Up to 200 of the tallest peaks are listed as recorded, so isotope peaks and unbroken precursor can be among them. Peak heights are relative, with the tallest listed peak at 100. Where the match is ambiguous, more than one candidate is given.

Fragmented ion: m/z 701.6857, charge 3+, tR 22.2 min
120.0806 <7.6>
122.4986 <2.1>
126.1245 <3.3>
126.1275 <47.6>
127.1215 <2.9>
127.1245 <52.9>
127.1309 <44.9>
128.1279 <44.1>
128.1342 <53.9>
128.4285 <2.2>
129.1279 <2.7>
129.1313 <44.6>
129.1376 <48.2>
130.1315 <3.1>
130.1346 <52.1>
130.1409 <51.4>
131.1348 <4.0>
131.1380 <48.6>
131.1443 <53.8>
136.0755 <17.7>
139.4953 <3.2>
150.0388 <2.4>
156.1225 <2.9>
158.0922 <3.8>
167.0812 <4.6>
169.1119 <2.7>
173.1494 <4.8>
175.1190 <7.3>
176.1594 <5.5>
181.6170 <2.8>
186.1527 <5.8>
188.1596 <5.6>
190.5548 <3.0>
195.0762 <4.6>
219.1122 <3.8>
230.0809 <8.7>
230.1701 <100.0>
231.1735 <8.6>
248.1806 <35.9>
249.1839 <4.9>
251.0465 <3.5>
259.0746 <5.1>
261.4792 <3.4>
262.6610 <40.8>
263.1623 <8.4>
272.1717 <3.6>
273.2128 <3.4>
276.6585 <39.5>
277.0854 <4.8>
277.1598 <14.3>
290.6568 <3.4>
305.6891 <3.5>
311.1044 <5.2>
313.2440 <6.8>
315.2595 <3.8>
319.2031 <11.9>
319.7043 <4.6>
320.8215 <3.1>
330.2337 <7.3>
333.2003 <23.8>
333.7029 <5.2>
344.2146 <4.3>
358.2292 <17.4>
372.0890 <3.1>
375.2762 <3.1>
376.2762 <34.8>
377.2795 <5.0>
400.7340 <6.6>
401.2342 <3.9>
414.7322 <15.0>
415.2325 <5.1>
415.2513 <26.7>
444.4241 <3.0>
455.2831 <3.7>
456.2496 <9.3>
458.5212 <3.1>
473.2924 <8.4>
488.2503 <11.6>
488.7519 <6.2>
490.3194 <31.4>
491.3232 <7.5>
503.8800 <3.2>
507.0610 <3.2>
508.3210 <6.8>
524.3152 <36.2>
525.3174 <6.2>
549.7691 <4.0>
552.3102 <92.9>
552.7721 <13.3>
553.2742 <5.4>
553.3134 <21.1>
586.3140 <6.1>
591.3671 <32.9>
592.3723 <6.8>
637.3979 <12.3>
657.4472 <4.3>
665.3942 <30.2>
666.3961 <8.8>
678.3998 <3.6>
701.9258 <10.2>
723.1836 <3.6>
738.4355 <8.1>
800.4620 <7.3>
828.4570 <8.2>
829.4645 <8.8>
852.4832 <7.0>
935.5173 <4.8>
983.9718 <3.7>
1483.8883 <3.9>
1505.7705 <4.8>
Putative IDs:
#1 (tmt)-QGHIYM(ox)EM(ox)NFTNK(tmt) (99%)
PTMs: a TMT 6/10/11-plex tag on the N-terminus, oxidation on M6, oxidation on M8 and a TMT 6/10/11-plex tag on K13
Molecular formula: C86[13C]8H145N21[15N]2O27S2
Precursor error: +1.0 ppm
Matched intensity: 80%
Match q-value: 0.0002
Protein match: AP-2 complex subunit beta (Ap2b1, P62944)
Residues: 733-745
Species: Rattus norvegicus
Observed mass: 2102.035 Da
Order not fixed by the main ion series: none
Peak annotations:
* 120.0806 = imm(F)
* 126.1245 = reporter ion
* 126.1275 = reporter ion
* 127.1215 = reporter ion
* 127.1245 = reporter ion
* 127.1309 = reporter ion
* 128.1279 = reporter ion
* 128.1342 = reporter ion
* 129.1279 = reporter ion
* 129.1313 = reporter ion
* 129.1376 = reporter ion
* 130.1315 = reporter ion
* 130.1346 = reporter ion
* 130.1409 = reporter ion
* 131.1348 = reporter ion
* 131.1380 = reporter ion
* 131.1443 = reporter ion
* 136.0755 = imm(Y)
* 230.1701 = whole tag
* 231.1735 = whole tag isotope
* 259.0746 = int M(ox)E-H2O
* 276.6585 = b3²⁺
* 277.0854 = int M(ox)E
* 277.1598 = b3²⁺ isotope
* 311.1044 = int YM(ox)
* 330.2337 = a1
* 333.2003 = b4²⁺
* 333.7029 = b4²⁺ isotope
* 358.2292 = b1
* 376.2762 = y1
* 377.2795 = y1 isotope
* 414.7322 = b5²⁺
* 415.2325 = b5²⁺ isotope
* 415.2513 = b2
* 473.2924 = y2-NH3
* 488.2503 = b6²⁺
* 488.7519 = b6²⁺ isotope
* 490.3194 = y2
* 491.3232 = y2 isotope
* 524.3152 = a3
* 525.3174 = a3 isotope
* 552.3102 = b3
* 552.7721 = b7²⁺
* 553.2742 = b7²⁺ isotope
* 553.3134 = b3 isotope
* 591.3671 = y3
* 592.3723 = y3 isotope
* 637.3979 = a4
* 665.3942 = b4
* 666.3961 = b4 isotope
* 738.4355 = y4
* 800.4620 = a5
* 828.4570 = b5
* 852.4832 = y5
* 935.5173 = y6-CH4SO

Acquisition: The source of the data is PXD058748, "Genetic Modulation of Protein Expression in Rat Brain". Species: Rattus norvegicus. Recorded for this sample: material: whole brain. Protease used: trypsin. Fragment spectra were generated by HCD and measured on Orbitrap Fusion.